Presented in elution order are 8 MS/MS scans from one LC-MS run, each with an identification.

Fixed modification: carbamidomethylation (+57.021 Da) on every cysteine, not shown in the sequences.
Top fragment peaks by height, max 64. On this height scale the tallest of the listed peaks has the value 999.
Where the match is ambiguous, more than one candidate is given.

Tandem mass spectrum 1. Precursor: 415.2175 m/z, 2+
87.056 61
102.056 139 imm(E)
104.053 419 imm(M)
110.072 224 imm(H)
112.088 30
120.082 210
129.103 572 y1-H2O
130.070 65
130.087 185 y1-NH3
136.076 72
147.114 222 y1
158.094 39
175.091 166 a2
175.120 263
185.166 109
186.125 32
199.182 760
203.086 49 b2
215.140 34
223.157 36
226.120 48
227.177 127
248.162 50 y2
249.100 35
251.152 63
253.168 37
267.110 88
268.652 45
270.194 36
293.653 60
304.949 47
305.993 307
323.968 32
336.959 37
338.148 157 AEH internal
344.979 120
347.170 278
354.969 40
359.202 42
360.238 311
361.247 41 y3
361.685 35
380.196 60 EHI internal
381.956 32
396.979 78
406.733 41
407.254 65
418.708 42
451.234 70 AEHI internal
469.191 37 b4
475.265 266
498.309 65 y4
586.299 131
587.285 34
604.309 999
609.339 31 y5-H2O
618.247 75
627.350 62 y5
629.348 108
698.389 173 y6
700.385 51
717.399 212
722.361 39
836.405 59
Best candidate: MAEHITK
Match confidence: 0.99

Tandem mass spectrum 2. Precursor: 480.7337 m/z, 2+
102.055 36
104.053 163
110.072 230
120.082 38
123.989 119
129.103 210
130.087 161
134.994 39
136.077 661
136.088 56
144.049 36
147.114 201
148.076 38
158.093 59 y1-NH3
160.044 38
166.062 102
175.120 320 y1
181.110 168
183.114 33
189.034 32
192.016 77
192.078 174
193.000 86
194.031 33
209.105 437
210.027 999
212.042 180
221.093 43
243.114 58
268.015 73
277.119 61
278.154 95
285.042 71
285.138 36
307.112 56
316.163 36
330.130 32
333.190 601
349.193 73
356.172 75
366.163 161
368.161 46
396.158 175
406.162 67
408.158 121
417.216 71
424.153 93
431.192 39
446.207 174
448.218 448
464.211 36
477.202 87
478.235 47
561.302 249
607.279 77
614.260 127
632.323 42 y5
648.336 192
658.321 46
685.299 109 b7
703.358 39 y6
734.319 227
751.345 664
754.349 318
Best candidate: ADAACVPTR
Match confidence: 0.90
Further peaks fit a co-eluting peptide: AHFEEAMK (2+), giving 147.114 y1 | 209.105 b2 | 278.154 y2 | 349.193 y3 | 356.172 b3 | 478.235 y4 | 607.279 y5 | 614.260 b5 | 754.349 y6

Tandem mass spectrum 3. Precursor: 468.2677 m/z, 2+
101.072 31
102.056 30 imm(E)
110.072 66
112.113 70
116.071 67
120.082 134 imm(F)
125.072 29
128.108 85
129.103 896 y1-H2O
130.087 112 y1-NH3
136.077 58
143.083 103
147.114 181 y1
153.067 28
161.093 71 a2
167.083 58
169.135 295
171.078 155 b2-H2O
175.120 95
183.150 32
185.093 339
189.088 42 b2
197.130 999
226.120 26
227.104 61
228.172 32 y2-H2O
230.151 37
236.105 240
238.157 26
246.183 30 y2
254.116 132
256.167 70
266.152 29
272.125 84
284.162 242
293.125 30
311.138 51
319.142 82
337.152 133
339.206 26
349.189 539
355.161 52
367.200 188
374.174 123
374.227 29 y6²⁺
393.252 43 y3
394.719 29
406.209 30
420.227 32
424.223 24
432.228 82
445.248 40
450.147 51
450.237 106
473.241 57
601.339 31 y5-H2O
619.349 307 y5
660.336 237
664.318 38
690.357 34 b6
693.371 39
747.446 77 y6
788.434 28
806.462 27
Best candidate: STKPEFVK
Match confidence: 0.99

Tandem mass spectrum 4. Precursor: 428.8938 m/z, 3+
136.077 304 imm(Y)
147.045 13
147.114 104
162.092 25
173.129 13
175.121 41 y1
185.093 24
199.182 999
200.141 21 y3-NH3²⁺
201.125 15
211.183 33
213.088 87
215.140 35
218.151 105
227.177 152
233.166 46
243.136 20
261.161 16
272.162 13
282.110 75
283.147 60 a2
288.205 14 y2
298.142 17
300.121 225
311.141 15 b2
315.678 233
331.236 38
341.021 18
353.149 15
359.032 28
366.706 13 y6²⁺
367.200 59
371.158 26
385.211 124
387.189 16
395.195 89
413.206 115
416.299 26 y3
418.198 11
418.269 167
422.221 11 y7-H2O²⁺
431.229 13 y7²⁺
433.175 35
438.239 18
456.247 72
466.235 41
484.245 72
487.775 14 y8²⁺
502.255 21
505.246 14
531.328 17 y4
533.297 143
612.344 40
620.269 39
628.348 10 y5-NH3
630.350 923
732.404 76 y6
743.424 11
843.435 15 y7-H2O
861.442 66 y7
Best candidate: YFLESNDKIR
Match confidence: 0.90
Further peaks fit a co-eluting peptide: LIPDSIAK (2+), giving 147.114 y1 | 218.151 y2 | 227.177 b2 | 331.236 y3 | 418.269 y4 | 533.297 y5 | 630.350 y6

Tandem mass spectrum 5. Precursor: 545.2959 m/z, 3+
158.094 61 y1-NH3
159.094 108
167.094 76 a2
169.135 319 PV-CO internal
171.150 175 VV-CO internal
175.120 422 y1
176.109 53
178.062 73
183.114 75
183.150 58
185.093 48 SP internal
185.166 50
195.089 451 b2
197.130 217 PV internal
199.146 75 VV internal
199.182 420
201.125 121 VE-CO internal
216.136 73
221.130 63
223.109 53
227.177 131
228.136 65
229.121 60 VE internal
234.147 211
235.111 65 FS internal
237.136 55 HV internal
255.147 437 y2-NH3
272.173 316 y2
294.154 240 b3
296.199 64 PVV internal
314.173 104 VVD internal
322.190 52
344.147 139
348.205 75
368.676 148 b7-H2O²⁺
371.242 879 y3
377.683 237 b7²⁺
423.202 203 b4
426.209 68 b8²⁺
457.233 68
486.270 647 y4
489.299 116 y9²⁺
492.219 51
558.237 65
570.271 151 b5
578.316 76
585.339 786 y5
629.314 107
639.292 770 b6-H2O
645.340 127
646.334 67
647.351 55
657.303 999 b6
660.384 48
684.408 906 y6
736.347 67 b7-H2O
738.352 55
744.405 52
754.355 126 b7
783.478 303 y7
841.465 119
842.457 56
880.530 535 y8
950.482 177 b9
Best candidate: GHVEFSPPVVVDVPR
Match confidence: 0.99

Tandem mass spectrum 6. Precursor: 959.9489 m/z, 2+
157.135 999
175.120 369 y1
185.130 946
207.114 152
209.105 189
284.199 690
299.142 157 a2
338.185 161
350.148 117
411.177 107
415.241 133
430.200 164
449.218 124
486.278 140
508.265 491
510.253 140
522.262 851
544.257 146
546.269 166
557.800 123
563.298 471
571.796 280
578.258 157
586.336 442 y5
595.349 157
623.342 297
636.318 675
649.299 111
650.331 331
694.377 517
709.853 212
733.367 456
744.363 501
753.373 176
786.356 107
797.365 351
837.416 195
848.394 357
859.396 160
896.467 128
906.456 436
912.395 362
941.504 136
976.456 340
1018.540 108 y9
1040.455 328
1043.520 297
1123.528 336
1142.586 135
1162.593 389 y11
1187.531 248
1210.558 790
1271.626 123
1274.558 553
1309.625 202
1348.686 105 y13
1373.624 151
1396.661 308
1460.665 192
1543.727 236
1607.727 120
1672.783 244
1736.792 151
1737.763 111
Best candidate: YYDESVGSGDFIPLNSR
Match confidence: 0.90
Further peaks fit a co-eluting peptide: AIVMAHAPDHVEFSVSFQDM[Oxidation]SPQYR (3+), giving 185.130 b2 | 284.199 b3 | 338.185 y2 | 415.241 b4 | 486.278 b5 | 563.298 y4 | 623.342 b6 | 650.331 y5 | 694.377 b7 | 797.365 y6 | 906.456 b9 | 912.395 y7 | 1040.455 y8 | 1043.520 b10 | 1142.586 b11 | 1187.531 y9 | 1271.626 b12 | 1274.558 y10 | 1373.624 y11 | 1460.665 y12 | 1607.727 y13

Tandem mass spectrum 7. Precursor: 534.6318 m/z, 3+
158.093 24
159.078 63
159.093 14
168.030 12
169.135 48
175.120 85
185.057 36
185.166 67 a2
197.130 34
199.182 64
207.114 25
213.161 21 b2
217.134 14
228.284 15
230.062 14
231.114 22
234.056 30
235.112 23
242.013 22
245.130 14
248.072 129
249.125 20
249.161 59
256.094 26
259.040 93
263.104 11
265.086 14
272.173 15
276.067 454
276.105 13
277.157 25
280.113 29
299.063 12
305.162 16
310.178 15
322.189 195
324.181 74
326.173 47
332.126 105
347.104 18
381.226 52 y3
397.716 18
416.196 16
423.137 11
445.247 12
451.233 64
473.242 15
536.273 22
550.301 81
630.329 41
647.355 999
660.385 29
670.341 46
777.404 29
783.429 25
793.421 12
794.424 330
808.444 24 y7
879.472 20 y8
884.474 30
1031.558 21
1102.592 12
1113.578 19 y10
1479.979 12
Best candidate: VLYISFAGQELPHK
Match confidence: 0.90
Further peaks fit a co-eluting peptide: DCFPVEFR (2+), giving 175.120 y1 | 276.067 b2 | 322.189 y2 | 423.137 b3 | 451.233 y3 | 550.301 y4 | 647.355 y5 | 794.424 y6

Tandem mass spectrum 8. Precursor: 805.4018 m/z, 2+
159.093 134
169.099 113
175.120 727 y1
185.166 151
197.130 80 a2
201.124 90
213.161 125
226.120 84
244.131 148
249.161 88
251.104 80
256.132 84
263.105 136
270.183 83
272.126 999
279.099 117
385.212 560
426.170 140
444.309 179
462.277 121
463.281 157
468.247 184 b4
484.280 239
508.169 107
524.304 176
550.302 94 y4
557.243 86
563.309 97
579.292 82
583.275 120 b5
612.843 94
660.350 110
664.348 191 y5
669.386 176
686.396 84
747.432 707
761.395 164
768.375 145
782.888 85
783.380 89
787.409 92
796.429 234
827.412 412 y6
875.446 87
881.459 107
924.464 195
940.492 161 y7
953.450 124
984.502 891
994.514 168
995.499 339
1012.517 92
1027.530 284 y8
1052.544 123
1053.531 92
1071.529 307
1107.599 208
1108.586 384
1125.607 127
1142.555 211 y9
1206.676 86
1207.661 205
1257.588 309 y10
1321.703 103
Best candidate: [Gln->pyro-Glu]-QLKDDSIYNFVER
Match confidence: 0.99
Further peaks fit a co-eluting peptide: FDYIFYTGGTNVGR (2+), giving 263.105 b2 | 426.170 b3 | 660.350 y7 | 761.395 y8 | 924.464 y9 | 1071.529 y10

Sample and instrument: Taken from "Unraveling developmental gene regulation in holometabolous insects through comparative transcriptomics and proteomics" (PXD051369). Organism(s): Bombyx mori. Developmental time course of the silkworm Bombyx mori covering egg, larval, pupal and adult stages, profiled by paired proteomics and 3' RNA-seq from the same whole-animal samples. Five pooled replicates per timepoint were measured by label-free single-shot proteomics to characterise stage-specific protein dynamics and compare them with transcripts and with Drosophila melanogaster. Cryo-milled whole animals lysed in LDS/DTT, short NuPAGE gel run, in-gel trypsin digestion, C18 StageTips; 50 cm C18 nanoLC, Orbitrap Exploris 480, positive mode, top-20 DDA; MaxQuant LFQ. Recorded for this sample: material: whole animal; time: egg, freshly laid (white); stage: egg. Cleaved with trypsin. Fragmentation by HCD; spectra measured on Orbitrap Exploris 480.